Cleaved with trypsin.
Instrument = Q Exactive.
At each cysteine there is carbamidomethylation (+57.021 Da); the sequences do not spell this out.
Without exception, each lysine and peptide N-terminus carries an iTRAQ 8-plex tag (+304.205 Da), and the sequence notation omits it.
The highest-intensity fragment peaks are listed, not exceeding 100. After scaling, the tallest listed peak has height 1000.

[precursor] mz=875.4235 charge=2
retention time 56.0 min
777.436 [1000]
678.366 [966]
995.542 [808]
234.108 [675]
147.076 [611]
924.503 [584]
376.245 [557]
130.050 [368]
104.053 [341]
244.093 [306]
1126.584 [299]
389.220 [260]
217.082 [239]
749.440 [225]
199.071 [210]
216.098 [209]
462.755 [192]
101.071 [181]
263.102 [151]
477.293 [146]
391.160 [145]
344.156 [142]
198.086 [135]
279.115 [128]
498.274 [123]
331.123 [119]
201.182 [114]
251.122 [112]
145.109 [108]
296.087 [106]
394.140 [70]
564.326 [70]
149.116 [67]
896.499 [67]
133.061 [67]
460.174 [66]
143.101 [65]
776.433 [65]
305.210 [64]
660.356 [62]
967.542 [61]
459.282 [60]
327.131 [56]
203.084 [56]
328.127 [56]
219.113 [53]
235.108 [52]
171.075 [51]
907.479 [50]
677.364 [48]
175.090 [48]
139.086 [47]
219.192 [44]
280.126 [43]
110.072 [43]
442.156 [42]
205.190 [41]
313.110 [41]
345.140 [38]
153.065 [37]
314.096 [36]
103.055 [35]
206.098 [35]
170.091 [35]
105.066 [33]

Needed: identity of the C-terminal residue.
Glutamine, symbol Q.

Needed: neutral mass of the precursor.
By the relation M = (m/z − 1.00728) × 2, M is 1748.832 Da.

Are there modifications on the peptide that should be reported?
No modification to report.

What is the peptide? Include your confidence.
* ATSNVFAMFDQSQ (0.99)

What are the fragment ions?
777.436 b5 | 678.366 b4 | 995.542 b7 | 234.108 y2 | 147.076 y1 | 924.503 b6 | 376.245 b1 | 130.050 y1-NH3 | 104.053 imm M | 244.093 internal DQ | 1126.584 b8 | 217.082 y2-NH3 | 749.440 a5 | 216.098 y2-H2O | 101.071 imm Q | 263.102 internal FD | 477.293 b2 | 391.160 internal FDQ | 344.156 y3-H2O | 279.115 internal MF | 331.123 internal DQS | 251.122 internal MF-CO | 394.140 internal MFD | 564.326 b3 | 305.210 cleaved tag | 660.356 b4-H2O | 967.542 a7 | 459.282 b2-H2O | 203.084 internal AM | 219.113 internal FA | 235.108 internal FD-CO | 907.479 b6-NH3 | 175.090 internal AM-CO | 313.110 internal DQS-H2O | 345.140 y3-NH3